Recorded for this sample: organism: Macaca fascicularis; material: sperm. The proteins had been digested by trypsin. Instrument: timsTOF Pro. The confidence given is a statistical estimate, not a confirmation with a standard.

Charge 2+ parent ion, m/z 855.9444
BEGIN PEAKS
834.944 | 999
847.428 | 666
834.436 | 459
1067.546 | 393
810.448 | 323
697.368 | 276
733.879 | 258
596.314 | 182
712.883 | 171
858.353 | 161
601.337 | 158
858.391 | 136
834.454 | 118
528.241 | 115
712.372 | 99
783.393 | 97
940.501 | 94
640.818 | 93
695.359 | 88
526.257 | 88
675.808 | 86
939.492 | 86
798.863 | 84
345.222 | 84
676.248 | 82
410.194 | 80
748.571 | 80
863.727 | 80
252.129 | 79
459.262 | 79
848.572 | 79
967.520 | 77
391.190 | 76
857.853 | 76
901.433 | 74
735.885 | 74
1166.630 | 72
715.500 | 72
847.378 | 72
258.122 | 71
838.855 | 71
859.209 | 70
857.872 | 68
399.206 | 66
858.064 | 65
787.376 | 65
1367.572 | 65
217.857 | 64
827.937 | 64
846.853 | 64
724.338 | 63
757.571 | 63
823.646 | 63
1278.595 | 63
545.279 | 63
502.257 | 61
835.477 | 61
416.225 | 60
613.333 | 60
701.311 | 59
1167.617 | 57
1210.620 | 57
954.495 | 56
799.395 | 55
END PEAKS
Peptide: none found
Observed mass: 1709.874 Da